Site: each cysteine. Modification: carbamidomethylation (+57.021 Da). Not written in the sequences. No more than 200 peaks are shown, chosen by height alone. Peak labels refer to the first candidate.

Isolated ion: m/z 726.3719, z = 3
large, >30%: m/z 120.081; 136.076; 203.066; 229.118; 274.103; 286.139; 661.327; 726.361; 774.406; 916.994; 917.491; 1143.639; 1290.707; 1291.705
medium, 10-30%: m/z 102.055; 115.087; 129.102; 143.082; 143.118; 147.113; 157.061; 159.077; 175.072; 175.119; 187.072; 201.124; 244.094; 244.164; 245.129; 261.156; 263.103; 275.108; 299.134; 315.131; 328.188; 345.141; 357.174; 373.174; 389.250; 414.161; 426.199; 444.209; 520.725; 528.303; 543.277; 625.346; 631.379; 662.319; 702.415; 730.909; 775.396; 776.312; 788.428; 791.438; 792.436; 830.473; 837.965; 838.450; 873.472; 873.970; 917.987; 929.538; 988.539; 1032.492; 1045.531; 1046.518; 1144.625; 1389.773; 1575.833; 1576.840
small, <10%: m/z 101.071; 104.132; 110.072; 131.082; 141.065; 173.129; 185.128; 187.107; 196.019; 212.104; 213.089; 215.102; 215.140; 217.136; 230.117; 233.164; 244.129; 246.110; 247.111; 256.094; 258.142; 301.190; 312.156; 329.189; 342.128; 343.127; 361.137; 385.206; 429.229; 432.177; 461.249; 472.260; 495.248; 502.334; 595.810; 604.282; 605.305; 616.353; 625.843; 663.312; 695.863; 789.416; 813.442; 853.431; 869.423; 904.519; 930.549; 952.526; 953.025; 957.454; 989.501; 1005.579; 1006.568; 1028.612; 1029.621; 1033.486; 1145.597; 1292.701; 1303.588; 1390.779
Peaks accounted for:
y1	147.11
y2	261.16
y2^2	131.08
y3	389.25
y4	502.33
y5	631.38
y6	702.42
y7	830.47
y8	929.54
y9	1028.61
y10	1143.64
y11	1290.71
y12	1389.77
y13^2	730.91
y14	1575.83
y14^2	788.43
y15^2	837.97
y16^2	873.47
y17^2	916.99
y20^2	1045.53
b2	203.07
b3	274.10
b4	345.14
b5	432.18
y1-H2O	129.10
y2-NH3	244.13
y7-NH3	813.44
b3-H2O	256.09
b5-H2O	414.16
a2	175.07
a3	246.11
AA-CO internal	115.09
AS-H2O internal	141.07
AA internal	143.08
AS internal	159.08
DA internal	187.07
VD-CO internal	187.11
VD internal	215.10
FD internal	263.10
AVD internal	286.14
AVDA internal	357.17
SAVD internal	373.17
VDAV internal	385.21
imm(Q)	101.07
imm(E)	102.06
imm(F)	120.08
b3 13C	275.11
y16^2 13C	873.97
y17^2 13C	917.49
y17^2 13C2	917.99
y8 13C	930.55
y9 13C	1029.62
y11 13C	1291.71
y11 13C2	1292.70
y12 13C	1390.78
y14 13C	1576.84
Best match: SDAASAVDAVFDVVQAELKNK, 0.99
Mods: none
Molecular formula: C94H153N25O34
Monoisotopic mass: 2176.1012 Da
Error: -3.4 ppm
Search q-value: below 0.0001
Measured neutral mass: 2176.094 Da

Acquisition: Cleaved with trypsin. Tandem mass spectra were obtained on Orbitrap Exploris 480 by means of HCD fragmentation.